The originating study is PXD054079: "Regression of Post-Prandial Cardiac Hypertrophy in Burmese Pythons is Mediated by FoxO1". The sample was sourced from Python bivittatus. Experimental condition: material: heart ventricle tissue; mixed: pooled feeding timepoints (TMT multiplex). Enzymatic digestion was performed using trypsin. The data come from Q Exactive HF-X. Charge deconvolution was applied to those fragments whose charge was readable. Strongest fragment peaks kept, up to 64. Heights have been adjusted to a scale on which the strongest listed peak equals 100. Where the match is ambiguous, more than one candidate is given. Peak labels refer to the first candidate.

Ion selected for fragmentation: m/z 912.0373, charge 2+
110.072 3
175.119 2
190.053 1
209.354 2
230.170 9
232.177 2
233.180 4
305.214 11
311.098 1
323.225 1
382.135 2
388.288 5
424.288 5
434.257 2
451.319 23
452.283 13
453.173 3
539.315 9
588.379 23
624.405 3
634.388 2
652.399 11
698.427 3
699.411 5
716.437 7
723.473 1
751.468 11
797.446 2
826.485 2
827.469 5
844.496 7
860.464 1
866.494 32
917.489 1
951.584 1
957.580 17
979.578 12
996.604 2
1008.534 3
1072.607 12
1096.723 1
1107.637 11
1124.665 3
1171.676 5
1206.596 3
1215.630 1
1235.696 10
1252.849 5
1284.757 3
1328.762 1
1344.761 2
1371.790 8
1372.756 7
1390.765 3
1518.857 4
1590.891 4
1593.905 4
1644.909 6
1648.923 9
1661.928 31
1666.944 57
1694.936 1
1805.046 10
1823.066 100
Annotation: 110.072 -> immonium H | 305.214 -> cleaved tag | 424.288 -> a1 | 451.319 -> y1 | 452.283 -> b1 | 539.315 -> b2 | 588.379 -> y2 | 624.405 -> a3 | 634.388 -> b3-H2O | 652.399 -> b3 | 698.427 -> y3-H2O | 699.411 -> y3-NH3 | 716.437 -> y3 | 723.473 -> a4 | 751.468 -> b4 | 826.485 -> y4-H2O | 827.469 -> y4-NH3 | 844.496 -> y4 | 866.494 -> b5 | 951.584 -> a6 | 957.580 -> y5 | 979.578 -> b6 | 1072.607 -> y6 | 1107.637 -> b7 | 1171.676 -> y7 | 1235.696 -> b8 | 1284.757 -> y8 | 1344.761 -> a9 | 1371.790 -> y9 | 1372.756 -> b9 | 1823.066 -> precursor
Possible peptides:
* [+304.2071]-FSLVDIQQHK[+304.2071]: 0.99
Molecular formula: C71[13C]14H137N17[15N]4O22
Monoisotopic mass: 1822.0598 Da
Backbone bonds with an ion: 9 of 9
Protein's organism: Python bivittatus